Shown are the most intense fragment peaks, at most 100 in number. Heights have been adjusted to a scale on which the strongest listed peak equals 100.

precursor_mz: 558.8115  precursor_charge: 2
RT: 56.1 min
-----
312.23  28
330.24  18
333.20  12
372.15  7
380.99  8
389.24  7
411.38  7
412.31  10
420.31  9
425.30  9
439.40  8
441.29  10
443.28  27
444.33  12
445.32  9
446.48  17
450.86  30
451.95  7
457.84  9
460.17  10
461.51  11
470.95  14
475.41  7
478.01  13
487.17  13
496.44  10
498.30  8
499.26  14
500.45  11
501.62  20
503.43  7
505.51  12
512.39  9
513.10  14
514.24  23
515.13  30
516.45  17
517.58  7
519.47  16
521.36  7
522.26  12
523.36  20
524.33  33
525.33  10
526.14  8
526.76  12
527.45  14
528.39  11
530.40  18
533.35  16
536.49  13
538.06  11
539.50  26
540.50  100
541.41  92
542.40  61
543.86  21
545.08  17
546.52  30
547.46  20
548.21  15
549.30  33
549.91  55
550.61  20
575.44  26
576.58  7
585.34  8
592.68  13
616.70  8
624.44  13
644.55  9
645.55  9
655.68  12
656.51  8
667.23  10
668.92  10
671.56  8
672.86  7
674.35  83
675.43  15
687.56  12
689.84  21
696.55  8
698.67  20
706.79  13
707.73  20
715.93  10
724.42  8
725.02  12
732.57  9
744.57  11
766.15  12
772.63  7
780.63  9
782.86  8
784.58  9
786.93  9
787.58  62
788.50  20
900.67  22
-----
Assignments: 333.20 is y(3) | 575.44 is y(5) | 674.35 is y(6) | 787.58 is y(7) | 900.67 is y(8) | 330.24 is b(3) | 443.28 is b(4) | 671.56 is b(6) | 784.58 is b(7) | 312.23 is b(3)-H2O | 425.30 is b(4)-H2O | 524.33 is b(5)-H2O | 549.91 is p-H2O^2 | 525.33 is b(5)-H2O+i | 576.58 is y(5)+i | 675.43 is y(6)+i | 788.50 is y(7)+i
Putative peptide: DTIIVELGEK 0.99
Mods: none; Monoisotopic mass: 1115.6074 Da; Precursor mass error: +0.9 ppm; Matched intensity: 26%; Backbone bonds with an ion: 6 of 9; Order not shown by the fragments: D1-T2, G8-K10

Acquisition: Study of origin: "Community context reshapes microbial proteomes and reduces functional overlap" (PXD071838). Digest: trypsin. Fragmented using CID. Fragment m/z values are accurate only to about 0.5.